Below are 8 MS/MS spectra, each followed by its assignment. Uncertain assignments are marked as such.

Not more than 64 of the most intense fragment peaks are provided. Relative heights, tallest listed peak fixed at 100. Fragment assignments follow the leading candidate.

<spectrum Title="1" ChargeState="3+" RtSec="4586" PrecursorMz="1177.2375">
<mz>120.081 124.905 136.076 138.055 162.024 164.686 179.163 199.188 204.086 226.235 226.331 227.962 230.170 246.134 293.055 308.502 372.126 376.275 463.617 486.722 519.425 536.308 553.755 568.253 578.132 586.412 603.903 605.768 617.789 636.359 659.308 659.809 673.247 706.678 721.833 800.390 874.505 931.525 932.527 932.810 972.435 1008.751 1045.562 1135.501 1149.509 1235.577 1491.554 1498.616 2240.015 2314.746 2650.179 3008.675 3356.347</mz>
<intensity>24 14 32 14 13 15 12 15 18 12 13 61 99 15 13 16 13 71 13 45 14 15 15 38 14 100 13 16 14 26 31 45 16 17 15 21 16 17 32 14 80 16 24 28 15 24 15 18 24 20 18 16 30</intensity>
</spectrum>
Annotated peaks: 376.275 -> y(1) +K[+229.1629]; 586.412 -> y(3) +PL; 874.505 -> y(5) +C[+57.0215]Q; 931.525 -> y(6) +G; 1045.562 -> y(7) +N; 800.390 -> b(5); 972.435 -> b(7) +GD; 486.722 -> b(7)(2+); 1135.501 -> b(8) +Y; 568.253 -> b(8)(2+); 617.789 -> b(9)(2+) +V; 659.308 -> b(10)-H2O(2+); 120.081 -> imm. F; 136.076 -> imm. Y; 230.170 -> intact tag; 659.809 -> b(10)-H2O(2+) iso1; 932.527 -> y(6) iso1
ID: [+229.1629]-HGFNDGDYVTFSEVQGMQELNGC[+57.0215]QPLK[+229.1629] as its M+1 isotope (0.90)
Formula: C148[13C]8H236N38[15N]2O49S2
Bond coverage: 9 of 26
From protein: E1 ubiquitin-activating enzyme (Uba1, Q8T0L3)
Position in protein: 385-411
Neutral mass: 3528.691 Da (M+1 peak)

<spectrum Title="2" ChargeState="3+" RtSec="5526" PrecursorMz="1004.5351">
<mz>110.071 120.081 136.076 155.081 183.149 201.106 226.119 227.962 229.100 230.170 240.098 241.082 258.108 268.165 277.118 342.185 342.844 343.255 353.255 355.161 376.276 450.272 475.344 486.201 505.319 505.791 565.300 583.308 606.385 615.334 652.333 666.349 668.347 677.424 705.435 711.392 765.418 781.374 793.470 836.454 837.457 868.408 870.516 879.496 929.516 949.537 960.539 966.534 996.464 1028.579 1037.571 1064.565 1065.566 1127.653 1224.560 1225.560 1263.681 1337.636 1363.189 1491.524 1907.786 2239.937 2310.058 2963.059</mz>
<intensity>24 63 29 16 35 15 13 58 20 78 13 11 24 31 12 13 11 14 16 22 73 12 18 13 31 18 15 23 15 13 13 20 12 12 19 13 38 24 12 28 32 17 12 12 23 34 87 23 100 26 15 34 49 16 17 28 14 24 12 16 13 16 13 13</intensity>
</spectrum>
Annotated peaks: 376.276 -> y(1) +K[+229.1629]; 475.344 -> y(2) +V; 606.385 -> y(3) +M; 677.424 -> y(4) +A; 960.539 -> y(7) +PGE; 652.333 -> b(3) +[+229.1629]-VYC[+57.0215]; 781.374 -> b(4) +E; 868.408 -> b(5) +S; 996.464 -> b(6) +Q; 1224.560 -> b(8) +PM; 1337.636 -> b(9) +L; 240.098 -> internal GEA-H2O; 258.108 -> internal GEA; 268.165 -> internal IPG; 342.185 -> internal PML; 355.161 -> internal PGEA; 486.201 -> internal PGEAM; 136.076 -> imm. Y; 230.170 -> intact tag; 1225.560 -> b(8) iso1
ID: [+229.1629]-VYC[+57.0215]ESQPMLP[+15.9949]LGLSDIPGEAMVK[+229.1629] as its M+3 isotope (0.85)
Formula: C127[13C]8H220N28[15N]2O40S3
Bond coverage: 11 of 22
Neutral mass: 3010.583 Da (M+3 peak)

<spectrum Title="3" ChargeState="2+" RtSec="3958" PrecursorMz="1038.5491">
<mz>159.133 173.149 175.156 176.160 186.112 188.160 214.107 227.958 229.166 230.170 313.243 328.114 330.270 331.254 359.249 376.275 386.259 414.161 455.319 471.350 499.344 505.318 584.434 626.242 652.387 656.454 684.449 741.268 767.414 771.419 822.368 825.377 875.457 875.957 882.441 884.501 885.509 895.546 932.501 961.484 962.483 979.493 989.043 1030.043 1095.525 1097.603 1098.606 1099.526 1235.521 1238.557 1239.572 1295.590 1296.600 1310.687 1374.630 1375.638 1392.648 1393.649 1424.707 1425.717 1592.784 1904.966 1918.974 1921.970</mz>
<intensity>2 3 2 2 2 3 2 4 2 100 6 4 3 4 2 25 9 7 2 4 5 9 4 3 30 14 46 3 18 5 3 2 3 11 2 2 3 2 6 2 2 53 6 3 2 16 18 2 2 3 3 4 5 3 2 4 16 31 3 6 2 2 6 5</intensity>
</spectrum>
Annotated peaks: 376.275 -> y(1) +K[+229.1629]; 505.318 -> y(2) +E; 652.387 -> y(3) +F; 767.414 -> y(4) +D; 882.441 -> y(5) +D; 979.493 -> y(6) +P; 1295.590 -> y(10); 1392.648 -> y(11) +P; 684.449 -> b(3) +[+229.1629]-IIK[+100.0160]; 895.546 -> b(6) +PGG; 1097.603 -> b(8) +SD; 1424.707 -> b(11) +PDD; 359.249 -> y(1)-NH3; 961.484 -> y(6)-H2O; 1374.630 -> y(11)-H2O; 656.454 -> a(3); 1030.043 -> prec-NH3(2+); 328.114 -> internal DPD; 414.161 -> internal PGGSD; 230.170 -> intact tag; 962.483 -> y(6)-H2O iso1; 1098.606 -> b(8) iso1; 1296.600 -> y(10) iso1
ID: [+229.1629]-IIK[+100.0160]PGGSDPDDFEK[+229.1629] (0.90)
Formula: C87[13C]8H148N18[15N]2O31
Precursor error: +0.4 ppm
Bond coverage: 9 of 13
Neutral mass: 2075.084 Da

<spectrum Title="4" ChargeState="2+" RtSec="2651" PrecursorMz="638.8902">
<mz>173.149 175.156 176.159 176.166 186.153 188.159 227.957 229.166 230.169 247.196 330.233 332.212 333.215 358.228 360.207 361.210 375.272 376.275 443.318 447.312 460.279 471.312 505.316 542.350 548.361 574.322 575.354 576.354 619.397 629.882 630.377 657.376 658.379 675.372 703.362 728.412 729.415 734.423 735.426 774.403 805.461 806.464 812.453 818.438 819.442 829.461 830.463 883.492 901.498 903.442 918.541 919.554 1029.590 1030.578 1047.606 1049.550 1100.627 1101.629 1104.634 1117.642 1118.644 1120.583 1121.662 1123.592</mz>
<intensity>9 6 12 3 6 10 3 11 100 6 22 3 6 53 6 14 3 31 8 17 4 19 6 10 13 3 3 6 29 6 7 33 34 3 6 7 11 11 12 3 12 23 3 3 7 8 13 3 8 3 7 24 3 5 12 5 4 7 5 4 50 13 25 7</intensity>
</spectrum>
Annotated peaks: 376.275 -> y(1) +K[+229.1629]; 447.312 -> y(2) +A; 548.361 -> y(3) +T; 619.397 -> y(4) +A; 734.423 -> y(5) +D; 805.461 -> y(6) +A; 918.541 -> y(7) +L; 358.228 -> b(1) +[+229.1629]-Q; 471.312 -> b(2) +L; 542.350 -> b(3) +A; 657.376 -> b(4) +D; 728.412 -> b(5) +A; 829.461 -> b(6) +T; 330.233 -> a(1); 443.318 -> a(2); 230.169 -> intact tag; 658.379 -> b(4) iso1; 729.415 -> b(5) iso1; 735.426 -> y(5) iso1; 806.464 -> y(6) iso1; 830.463 -> b(6) iso1
ID: [+229.1629]-QLADATAK[+229.1629] as its M+1 isotope (0.99)
Formula: C50[13C]8H100N12[15N]2O17
Bond coverage: 7 of 7
From protein: Rhea, isoform B (rhea, Q9VSL8)
Position in protein: 880-887
Neutral mass: 1275.766 Da (M+1 peak)

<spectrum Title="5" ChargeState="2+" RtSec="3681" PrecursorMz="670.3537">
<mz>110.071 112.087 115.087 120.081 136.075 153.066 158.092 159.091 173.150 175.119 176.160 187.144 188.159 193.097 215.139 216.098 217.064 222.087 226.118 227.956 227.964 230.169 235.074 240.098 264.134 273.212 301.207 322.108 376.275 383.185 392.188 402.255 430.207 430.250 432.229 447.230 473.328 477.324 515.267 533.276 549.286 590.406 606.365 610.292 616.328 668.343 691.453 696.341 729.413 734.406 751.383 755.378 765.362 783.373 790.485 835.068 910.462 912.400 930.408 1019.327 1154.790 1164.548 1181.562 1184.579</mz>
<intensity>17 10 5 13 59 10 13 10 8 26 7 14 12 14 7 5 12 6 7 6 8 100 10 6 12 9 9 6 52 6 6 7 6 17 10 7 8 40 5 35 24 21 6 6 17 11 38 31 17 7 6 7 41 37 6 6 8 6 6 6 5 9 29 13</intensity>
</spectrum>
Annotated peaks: 175.119 -> y(1) +R; 447.230 -> y(4) +SQG; 610.292 -> y(5) +Y; 301.207 -> b(1) +[+229.1629]-A; 430.250 -> b(2) +E; 616.328 -> b(3) +W; 729.413 -> b(4) +L; 158.092 -> y(1)-NH3; 430.207 -> y(4)-NH3; 273.212 -> a(1); 402.255 -> a(2); 112.087 -> imm. R-NH3; 136.075 -> imm. Y; 159.091 -> imm. W; 230.169 -> intact tag
ID: [+229.1629]-AEWLYSQGR as its M+1 isotope (0.85)
Formula: C58[13C]4H92N15[15N]O17
Bond coverage: 6 of 8
Neutral mass: 1338.693 Da (M+1 peak)

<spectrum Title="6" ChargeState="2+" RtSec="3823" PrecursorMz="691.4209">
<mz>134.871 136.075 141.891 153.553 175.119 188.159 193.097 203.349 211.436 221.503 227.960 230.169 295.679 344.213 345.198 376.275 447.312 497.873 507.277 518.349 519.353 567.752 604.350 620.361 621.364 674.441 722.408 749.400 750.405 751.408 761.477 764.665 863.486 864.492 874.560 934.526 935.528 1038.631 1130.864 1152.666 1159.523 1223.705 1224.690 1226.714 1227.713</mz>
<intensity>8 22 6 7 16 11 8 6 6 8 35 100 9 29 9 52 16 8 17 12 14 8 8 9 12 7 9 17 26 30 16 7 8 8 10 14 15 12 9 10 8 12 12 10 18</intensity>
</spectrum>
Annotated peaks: 376.275 -> y(1) +K[+229.1629]; 447.312 -> y(2) +A; 518.349 -> y(3) +A; 761.477 -> y(5) +RS; 344.213 -> b(1) +[+229.1629]-N; 620.361 -> b(3) +IY; 863.486 -> b(5) +RS; 934.526 -> b(6) +A; 136.075 -> imm. Y; 230.169 -> intact tag; 519.353 -> y(3) iso1; 621.364 -> b(3) iso1; 864.492 -> b(5) iso1; 935.528 -> b(6) iso1
ID: [+229.1629]-NIYRSAAK[+229.1629] as its M+1 isotope (0.95)
Formula: C56[13C]8H107N15[15N]2O16
Bond coverage: 5 of 7
From protein: Uncharacterized protein (Dmel\CG3339, Q0KI05)
Position in protein: 4024-4031
Neutral mass: 1380.827 Da (M+1 peak)

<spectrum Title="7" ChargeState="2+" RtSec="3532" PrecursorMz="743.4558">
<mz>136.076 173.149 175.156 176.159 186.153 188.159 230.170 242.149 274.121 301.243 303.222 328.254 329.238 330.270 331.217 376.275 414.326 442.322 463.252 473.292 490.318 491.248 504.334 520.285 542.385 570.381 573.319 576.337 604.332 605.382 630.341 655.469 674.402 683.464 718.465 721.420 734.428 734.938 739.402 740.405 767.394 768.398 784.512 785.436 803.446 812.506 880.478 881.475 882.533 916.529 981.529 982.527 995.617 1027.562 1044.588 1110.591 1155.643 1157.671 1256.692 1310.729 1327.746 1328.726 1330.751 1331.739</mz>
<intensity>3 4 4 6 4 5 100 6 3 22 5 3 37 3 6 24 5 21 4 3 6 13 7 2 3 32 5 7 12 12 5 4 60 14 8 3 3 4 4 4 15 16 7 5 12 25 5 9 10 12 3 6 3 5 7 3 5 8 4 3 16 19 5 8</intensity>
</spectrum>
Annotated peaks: 376.275 -> y(1) +K[+229.1629]; 490.318 -> y(2) +N; 674.402 -> y(4) +PS; 803.446 -> y(5) +E; 916.529 -> y(6) +L; 1044.588 -> y(7) +Q; 1157.671 -> y(8) +I; 329.238 -> b(1) +[+229.1629]-V; 442.322 -> b(2) +I; 570.381 -> b(3) +Q; 683.464 -> b(4) +L; 812.506 -> b(5) +E; 473.292 -> y(2)-NH3; 785.436 -> y(5)-H2O; 1027.562 -> y(7)-NH3; 301.243 -> a(1); 414.326 -> a(2); 542.385 -> a(3); 655.469 -> a(4); 784.512 -> a(5); 734.938 -> prec-NH3(2+); 242.149 -> internal IQ; 230.170 -> intact tag
ID: [+229.1629]-VIQLEPSNK[+229.1629] (0.75)
Neutral mass: 1484.897 Da

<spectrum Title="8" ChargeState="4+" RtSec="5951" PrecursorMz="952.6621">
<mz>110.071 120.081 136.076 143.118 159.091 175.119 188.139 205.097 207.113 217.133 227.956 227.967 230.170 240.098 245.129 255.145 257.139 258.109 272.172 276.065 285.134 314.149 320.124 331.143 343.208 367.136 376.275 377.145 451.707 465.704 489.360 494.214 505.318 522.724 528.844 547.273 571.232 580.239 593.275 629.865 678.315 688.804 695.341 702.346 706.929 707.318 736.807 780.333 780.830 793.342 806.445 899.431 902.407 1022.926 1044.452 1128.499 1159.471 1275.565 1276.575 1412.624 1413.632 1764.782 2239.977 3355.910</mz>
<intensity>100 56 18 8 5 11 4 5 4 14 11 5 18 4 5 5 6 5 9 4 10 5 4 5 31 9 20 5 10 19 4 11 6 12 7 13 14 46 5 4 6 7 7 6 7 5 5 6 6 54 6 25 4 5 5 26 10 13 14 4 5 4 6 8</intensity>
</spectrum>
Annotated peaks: 175.119 -> y(1) +R; 272.172 -> y(2) +P; 343.208 -> y(3) +A; 899.431 -> y(8); 1128.499 -> y(11) +GGD; 1275.565 -> y(12) +F; 1412.624 -> y(13) +H; 547.273 -> b(3) +[+229.1629]-EGM; 678.315 -> b(4) +M; 793.342 -> b(5) +D; 465.704 -> b(6)(2+) +H; 494.214 -> b(7)(2+) +G; 1044.452 -> b(8) +G; 522.724 -> b(8)(2+); 1159.471 -> b(9) +D; 580.239 -> b(9)(2+); 255.145 -> y(2)-NH3; 285.134 -> y(5)-NH3(2+); 571.232 -> b(9)-H2O(2+); 736.807 -> b(12)-H2O(2+); 780.333 -> b(13)-H2O(2+); 205.097 -> internal FG; 217.133 -> internal PF-CO; 245.129 -> internal PF; 320.124 -> internal FGD; 367.136 -> internal DHGG; 377.145 -> internal GDFG; 110.071 -> imm. H; 120.081 -> imm. F; 230.170 -> intact tag; 780.830 -> b(13)-H2O(2+) iso1; 1276.575 -> y(12) iso1; 1413.632 -> y(13) iso1
ID: [+229.1629]-EGMMDHGGDPFSSFFGDFGFHFGGDGQQQDAPR as its M+1 isotope (0.90)
Formula: C165[13C]4H229N44[15N]O53S2
Bond coverage: 14 of 32
From protein: DnaJ homolog shv (shv, Q9VPQ2)
Position in protein: 97-129
Neutral mass: 3806.619 Da (M+1 peak)

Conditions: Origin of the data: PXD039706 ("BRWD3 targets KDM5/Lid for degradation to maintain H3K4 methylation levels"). Derived from Drosophila melanogaster. The sample: material: embryos; time: 18-24 h after egg laying; extract: anti-HA immunoprecipitation; mixed conditions: BRWD3-HA IP and Oregon-R control IP, 3 replicates each. Proteolysis was carried out with trypsin. MS/MS on Orbitrap Fusion, fragmentation by HCD.